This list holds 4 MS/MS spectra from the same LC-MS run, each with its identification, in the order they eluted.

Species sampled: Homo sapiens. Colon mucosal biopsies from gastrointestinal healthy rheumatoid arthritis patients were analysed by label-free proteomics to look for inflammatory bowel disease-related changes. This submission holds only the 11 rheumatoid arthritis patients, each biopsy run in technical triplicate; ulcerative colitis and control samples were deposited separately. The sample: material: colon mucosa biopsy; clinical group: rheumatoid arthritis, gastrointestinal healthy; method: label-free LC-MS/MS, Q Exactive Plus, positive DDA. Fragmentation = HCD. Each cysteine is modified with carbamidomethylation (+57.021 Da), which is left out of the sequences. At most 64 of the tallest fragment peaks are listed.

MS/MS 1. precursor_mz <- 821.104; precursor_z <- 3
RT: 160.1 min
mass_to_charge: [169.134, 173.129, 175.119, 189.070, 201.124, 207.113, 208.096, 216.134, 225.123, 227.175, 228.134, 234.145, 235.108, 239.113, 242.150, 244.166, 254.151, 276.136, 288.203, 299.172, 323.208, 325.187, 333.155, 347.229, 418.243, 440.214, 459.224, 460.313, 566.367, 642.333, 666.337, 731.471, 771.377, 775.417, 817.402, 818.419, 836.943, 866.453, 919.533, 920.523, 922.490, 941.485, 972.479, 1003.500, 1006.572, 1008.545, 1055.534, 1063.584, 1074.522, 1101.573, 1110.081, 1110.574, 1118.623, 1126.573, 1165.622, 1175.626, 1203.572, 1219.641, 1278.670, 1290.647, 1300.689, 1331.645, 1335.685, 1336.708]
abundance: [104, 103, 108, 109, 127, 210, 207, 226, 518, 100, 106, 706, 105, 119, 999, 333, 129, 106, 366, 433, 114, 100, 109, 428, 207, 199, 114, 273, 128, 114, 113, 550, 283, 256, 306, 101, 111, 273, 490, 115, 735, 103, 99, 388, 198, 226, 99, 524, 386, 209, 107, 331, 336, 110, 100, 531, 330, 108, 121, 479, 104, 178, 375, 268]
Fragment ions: 173.129 [int SL-CO]; 189.070 [int GM]; 201.124 [int SL]; 216.134 [y2-H2O]; 225.123 [b2-NH3]; 227.175 [int LL]; 228.134 [int LGG]; 234.145 [y2]; 239.113 [int TH]; 242.150 [b2]; 276.136 [int FQ]; 299.172 [b3]; 333.155 [int QGF]; 347.229 [y3]; 460.313 [y4]; 731.471 [y7]; 836.943 [y18++]; 919.533 [y9]; 1006.572 [y10]; 1063.584 [y11]; 1101.573 [y23-NH3++]; 1110.081 [y23++]; 1110.574 [y23++ isotope]; 1278.670 [y14]; 1335.685 [y15]
Assignment: LQGFQLTHSLGGGTGSGMGTLLISK via the M+1 peak
P(correct): 85%
Matched intensity: 47% | Measured neutral mass: 2460.290 Da (M+1 peak)

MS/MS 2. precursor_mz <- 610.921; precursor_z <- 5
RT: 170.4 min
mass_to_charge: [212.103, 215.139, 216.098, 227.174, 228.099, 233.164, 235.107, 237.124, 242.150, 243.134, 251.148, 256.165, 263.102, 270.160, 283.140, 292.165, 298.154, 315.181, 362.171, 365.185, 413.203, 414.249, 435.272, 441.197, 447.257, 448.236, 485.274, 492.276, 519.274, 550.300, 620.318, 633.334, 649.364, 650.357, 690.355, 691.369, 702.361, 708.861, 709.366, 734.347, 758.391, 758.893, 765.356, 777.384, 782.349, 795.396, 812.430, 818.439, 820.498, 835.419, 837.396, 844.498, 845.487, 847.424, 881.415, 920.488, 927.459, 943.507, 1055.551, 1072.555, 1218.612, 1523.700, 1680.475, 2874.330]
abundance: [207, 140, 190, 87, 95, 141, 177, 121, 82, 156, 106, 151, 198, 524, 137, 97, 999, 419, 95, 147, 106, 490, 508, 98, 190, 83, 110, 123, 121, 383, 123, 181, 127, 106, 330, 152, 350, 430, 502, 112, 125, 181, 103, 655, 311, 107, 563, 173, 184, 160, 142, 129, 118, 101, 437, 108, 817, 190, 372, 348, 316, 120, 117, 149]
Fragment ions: 216.098 [int ASG]; 362.171 [int PTY]; 365.185 [b10+++]; 414.249 [int WKV]; 435.272 [y3]; 519.274 [y8-H2O++]; 550.300 [y4]; 649.364 [y5]; 708.861 [y11++]; 709.366 [y11++ isotope]; 758.391 [y12++]; 758.893 [y12++ isotope]; 795.396 [y6-NH3]; 812.430 [y6]; 927.459 [y7]; 1055.551 [y8]; 1218.612 [y9]
Assignment: [Acetyl]-HRASGEVRTGKWKVPTYKDYVDLFR
P(correct): 90%
Matched intensity: 37% | Measured neutral mass: 3049.569 Da

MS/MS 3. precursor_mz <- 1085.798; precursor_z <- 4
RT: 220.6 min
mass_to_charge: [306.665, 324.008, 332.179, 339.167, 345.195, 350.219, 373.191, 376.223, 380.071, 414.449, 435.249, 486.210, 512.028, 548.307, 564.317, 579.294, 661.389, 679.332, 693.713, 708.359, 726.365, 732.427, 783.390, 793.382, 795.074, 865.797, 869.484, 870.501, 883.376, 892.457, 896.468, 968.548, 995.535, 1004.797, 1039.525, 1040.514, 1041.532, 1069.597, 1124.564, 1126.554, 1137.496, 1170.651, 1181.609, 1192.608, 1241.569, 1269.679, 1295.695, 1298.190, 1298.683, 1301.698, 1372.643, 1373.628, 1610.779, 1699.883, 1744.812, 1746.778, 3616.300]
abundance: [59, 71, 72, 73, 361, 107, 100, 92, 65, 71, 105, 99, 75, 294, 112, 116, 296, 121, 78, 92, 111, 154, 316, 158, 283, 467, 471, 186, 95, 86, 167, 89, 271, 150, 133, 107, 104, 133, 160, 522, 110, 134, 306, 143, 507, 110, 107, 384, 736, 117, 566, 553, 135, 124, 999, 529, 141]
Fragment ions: 350.219 [int VIH]; 376.223 [y3]; 435.249 [y8++]; 548.307 [y5]; 661.389 [y6]; 732.427 [y7]; 795.074 [y22+++]; 865.797 [y24+++]; 869.484 [y8]; 968.548 [y9]; 1039.525 [b19-NH3++]; 1069.597 [y10]; 1170.651 [y11]; 1298.190 [y24++]; 1298.683 [y24++ isotope]; 1301.698 [y12]; 1699.883 [y16]
Assignment: [Carbamyl]-ISNASCTTNCLAPLAKVIHDNFGIVEGLMTTVHAITATQK
P(correct): 90%
Matched intensity: 33% | Measured neutral mass: 4339.163 Da

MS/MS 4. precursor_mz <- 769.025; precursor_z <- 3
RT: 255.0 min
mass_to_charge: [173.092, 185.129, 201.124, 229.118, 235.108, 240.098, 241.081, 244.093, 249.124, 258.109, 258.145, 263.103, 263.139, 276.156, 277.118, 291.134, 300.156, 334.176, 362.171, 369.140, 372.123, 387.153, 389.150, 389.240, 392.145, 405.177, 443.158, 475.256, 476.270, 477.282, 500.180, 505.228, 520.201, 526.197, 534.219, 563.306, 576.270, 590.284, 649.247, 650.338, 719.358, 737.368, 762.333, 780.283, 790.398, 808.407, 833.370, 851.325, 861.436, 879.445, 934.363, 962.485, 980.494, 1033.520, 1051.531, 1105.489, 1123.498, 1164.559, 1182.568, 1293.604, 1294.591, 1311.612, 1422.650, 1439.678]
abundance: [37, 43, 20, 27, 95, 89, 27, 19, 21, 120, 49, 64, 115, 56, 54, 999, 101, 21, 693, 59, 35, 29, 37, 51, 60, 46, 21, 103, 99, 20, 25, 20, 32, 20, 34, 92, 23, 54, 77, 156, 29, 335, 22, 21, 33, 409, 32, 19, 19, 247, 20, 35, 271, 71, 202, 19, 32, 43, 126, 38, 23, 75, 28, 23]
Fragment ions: 173.092 [int AT]; 185.129 [int AL]; 201.124 [int SL]; 229.118 [int LD]; 235.108 [int DF-CO]; 244.093 [int EN]; 249.124 [int FE-CO]; 258.145 [y2-H2O]; 263.103 [int DF]; 276.156 [y2]; 277.118 [int FE]; 300.156 [int ALD]; 389.240 [y3]; 392.145 [int DFE]; 476.270 [y4]; 505.228 [int LDFE]; 563.306 [y5]; 650.338 [y6]; 719.358 [y7-H2O]; 737.368 [y7]; 790.398 [y8-H2O]; 808.407 [y8]; 861.436 [y9-H2O]; 879.445 [y9]; 962.485 [y10-H2O]; 980.494 [y10]; 1033.520 [y11-H2O]; 1051.531 [y11]; 1105.489 [b9-H2O]; 1123.498 [b9]; 1164.559 [y12-H2O]; 1182.568 [y12]; 1293.604 [y13-H2O]; 1294.591 [y13-NH3]; 1311.612 [y13]
Assignment: [Acetyl]-YVALDFENEMATAASSSSLEK
P(correct): 98%
Matched intensity: 52% | Measured neutral mass: 2304.053 Da